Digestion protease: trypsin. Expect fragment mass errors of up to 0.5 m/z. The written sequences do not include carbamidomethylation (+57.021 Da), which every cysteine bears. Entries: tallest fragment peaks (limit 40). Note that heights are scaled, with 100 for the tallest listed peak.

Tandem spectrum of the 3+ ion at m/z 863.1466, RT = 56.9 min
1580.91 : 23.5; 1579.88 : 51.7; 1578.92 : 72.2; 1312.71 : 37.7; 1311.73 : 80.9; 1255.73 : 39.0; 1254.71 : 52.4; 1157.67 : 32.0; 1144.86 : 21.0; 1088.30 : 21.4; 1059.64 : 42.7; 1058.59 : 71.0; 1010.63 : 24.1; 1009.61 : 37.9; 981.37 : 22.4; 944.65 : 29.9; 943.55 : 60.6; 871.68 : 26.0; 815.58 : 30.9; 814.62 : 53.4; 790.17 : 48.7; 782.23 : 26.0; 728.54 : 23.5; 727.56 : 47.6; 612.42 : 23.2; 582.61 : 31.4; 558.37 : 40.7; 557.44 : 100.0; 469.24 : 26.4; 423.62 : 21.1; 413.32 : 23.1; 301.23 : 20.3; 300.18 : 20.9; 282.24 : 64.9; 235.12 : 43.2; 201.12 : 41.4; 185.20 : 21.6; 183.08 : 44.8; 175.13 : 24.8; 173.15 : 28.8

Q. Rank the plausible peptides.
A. VTVIKAPHYPGIGPVDESGIPTAIR [99%]

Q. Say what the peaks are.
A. 173.15 (a2+), 175.13 (y1+), 201.12 (b2+), 282.24 (b3-H2O+), 300.18 (b3+), 413.32 (b4+), 423.62 (b8++), 557.44 (y5+), 558.37 (y5+ isotope), 582.61 (b11++), 612.42 (b6+), 727.56 (y7+), 728.54 (y7+ isotope), 790.17 (y16++), 814.62 (y8+), 815.58 (y8+ isotope), 871.68 (y17++), 943.55 (y9+), 944.65 (y9+ isotope), 1009.61 (b9+), 1010.63 (b9+ isotope), 1058.59 (y10+), 1059.64 (y10+ isotope), 1088.30 (y21++), 1144.86 (y22++), 1157.67 (y11+), 1254.71 (y12+), 1255.73 (y12+ isotope), 1311.73 (y13+), 1312.71 (y13+ isotope), 1578.92 (y16+), 1579.88 (y16+ isotope)

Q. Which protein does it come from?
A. Sorbin and SH3 domain-containing protein 2 (Sorbs2, Q3UTJ2), residues 164 to 188.